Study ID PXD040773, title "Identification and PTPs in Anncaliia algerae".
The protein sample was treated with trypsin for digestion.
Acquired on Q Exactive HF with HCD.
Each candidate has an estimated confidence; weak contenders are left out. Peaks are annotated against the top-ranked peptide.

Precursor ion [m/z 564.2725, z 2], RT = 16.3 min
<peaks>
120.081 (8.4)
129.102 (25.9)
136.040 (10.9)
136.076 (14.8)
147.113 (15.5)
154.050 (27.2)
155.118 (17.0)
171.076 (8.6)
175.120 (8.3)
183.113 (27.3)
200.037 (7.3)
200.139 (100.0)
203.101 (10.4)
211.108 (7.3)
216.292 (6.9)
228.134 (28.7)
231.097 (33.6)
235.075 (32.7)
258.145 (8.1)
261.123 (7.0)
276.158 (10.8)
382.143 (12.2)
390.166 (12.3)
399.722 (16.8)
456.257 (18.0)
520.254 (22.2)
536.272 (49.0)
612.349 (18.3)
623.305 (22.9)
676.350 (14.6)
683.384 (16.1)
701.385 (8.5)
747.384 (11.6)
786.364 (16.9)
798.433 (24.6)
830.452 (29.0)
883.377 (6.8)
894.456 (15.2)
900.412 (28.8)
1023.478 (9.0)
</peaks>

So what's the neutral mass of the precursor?
By the relation M = (m/z − 1.00728) × 2, M is 1126.530 Da.

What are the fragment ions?
y1 147.113; y2 276.158; y4 536.272; y5 623.305; y6 786.364; y7 900.412; b2 228.134; y1-H2O 129.102; y2-H2O 258.145; y7-NH3 883.377; b2-NH3 211.108; a2 200.139; internal PY 261.123; internal PYE 390.166; imm Y 136.076

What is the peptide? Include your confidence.
NLNYSPYEK, 0.99

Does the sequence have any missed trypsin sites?
Zero missed sites.

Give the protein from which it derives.
Uncharacterized protein (H312_03093, A0A059EX89), residues 280 to 288 (other genes whose proteins hold it: 1).